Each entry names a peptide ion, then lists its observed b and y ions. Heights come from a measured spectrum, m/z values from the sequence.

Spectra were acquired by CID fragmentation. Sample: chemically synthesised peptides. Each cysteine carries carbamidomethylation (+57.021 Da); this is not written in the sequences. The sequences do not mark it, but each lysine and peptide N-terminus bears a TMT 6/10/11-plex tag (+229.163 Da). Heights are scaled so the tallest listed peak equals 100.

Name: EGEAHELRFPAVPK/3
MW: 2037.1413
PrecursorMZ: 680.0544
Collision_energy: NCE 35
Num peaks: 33
286.702 1 y3++
359.213 6 b1+
376.276 11 y1+
377.190 9 b5++
416.234 4 b2+
441.711 10 b6++
444.281 2 y6++
473.328 59 y2+
498.253 5 b7++
522.332 5 y7++
545.277 20 b3+
572.397 7 y3+
576.304 36 b8++
578.874 100 y8++
616.314 11 b4+
643.395 1 y9++
643.434 31 y4+
649.838 16 b9++
698.365 2 b10++
711.925 5 y10++
733.883 13 b11++
740.487 24 y5+
747.443 19 y11++
753.373 11 b5+
783.417 12 b12++
811.964 3 y12++
831.944 4 b13++
840.475 25 y13++
882.415 47 b6+
887.555 17 y6+
995.500 4 b7+
1156.740 1 y8+
1565.827 6 b12+

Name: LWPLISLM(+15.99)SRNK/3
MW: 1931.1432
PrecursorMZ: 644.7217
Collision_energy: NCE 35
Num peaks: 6
343.254 50 b1+
529.334 50 b2+
626.386 50 b3+
702.416 100 y10++
795.455 75 y11++
852.555 25 b5+

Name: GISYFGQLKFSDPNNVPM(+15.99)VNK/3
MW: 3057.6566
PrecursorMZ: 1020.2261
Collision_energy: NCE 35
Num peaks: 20
490.319 3 y2+
726.934 6 b9++
797.440 3 b5+
800.469 6 b10++
833.475 19 y5+
843.985 3 b11++
901.498 100 b12++
932.544 2 y6+
950.024 2 b13++
982.520 3 b7+
1007.046 2 b14++
1064.067 15 b15++
1095.604 2 b8+
1113.602 40 b16++
1131.620 2 y16++
1257.682 34 y9+
1286.685 2 y18++
1330.201 3 y19++
1452.861 5 b9+
1801.989 5 b12+

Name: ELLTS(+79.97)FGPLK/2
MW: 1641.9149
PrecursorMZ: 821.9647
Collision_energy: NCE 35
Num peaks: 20
359.213 26 b1+
376.276 58 y1+
472.297 37 b2+
489.360 9 y2+
529.778 18 y7++
585.381 78 b3+
586.413 64 y3+
642.862 7 y9++
643.434 64 y4+
686.429 50 b4+
790.502 100 y5+
853.427 2 b5+
957.501 13 y6+
1000.495 2 b6+
1057.517 18 b7+
1058.548 17 y7+
1154.570 11 b8+
1171.633 14 y8+
1267.654 19 b9+
1284.717 14 y9+

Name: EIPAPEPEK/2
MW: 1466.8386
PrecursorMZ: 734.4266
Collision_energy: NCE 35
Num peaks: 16
359.213 51 b1+
376.276 11 y1+
414.737 2 y5++
472.297 57 b2+
498.782 1 y7++
505.318 1 y2+
555.324 4 y8++
569.350 4 b3+
602.371 50 y3+
640.387 19 b4+
828.466 38 y5+
866.482 21 b6+
899.504 4 y6+
996.556 100 y7+
1092.578 7 b8+
1109.640 10 y8+

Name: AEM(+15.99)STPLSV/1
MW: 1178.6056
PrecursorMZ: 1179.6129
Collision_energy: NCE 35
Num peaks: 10
415.255 2 y4+
430.250 12 b2+
577.285 9 b3+
664.317 14 b4+
750.370 1 y7+
765.365 100 b5+
862.418 1 b6+
879.413 1 y8+
975.502 52 b7+
1062.534 44 b8+

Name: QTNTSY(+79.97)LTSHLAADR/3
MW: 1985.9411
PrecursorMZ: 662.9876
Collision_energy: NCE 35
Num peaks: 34
273.156 3 y5++
290.146 6 y2+
341.685 16 y6++
358.229 10 b1+
361.183 17 y3+
385.201 15 y7++
432.220 63 y4+
435.725 10 y8++
459.276 6 b2+
492.267 14 y9++
545.304 74 y5+
573.319 18 b3+
613.782 10 y10++
657.298 12 y11++
674.367 39 b4+
682.363 42 y6+
707.822 36 y12++
721.829 23 b10++
761.399 21 b5+
764.843 17 y13++
769.395 67 y7+
778.371 40 b11++
813.890 49 b12++
815.367 10 y14++
849.409 20 b13++
870.443 57 y8+
906.922 100 b14++
983.527 16 y9+
1004.429 25 b6+
1117.513 14 b7+
1218.561 5 b8+
1226.557 5 y10+
1305.593 3 b9+
1313.589 2 y11+

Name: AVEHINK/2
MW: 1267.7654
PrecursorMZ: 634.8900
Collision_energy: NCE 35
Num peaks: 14
301.207 39 b1+
370.734 6 y4++
376.276 33 y1+
400.276 39 b2+
484.790 11 y6++
490.319 94 y2+
529.318 100 b3+
603.403 67 y3+
666.377 67 b4+
740.462 100 y4+
779.461 44 b5+
869.504 50 y5+
893.504 22 b6+
968.573 33 y6+

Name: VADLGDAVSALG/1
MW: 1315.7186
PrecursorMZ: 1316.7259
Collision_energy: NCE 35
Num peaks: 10
400.276 3 b2+
515.303 38 b3+
628.387 12 b4+
685.408 7 b5+
800.435 100 b6+
871.472 60 b7+
970.541 82 b8+
1057.573 32 b9+
1128.610 47 b10+
1241.694 87 b11+

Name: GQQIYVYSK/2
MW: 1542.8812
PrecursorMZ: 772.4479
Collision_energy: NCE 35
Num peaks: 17
287.192 8 b1+
376.276 21 y1+
415.250 21 b2+
463.308 44 y2+
543.309 62 b3+
626.371 89 y3+
629.356 6 y8++
656.393 69 b4+
725.440 45 y4+
819.456 68 b5+
888.503 100 y5+
918.525 65 b6+
1001.587 33 y6+
1081.588 31 b7+
1129.646 17 y7+
1168.620 11 b8+
1257.704 6 y8+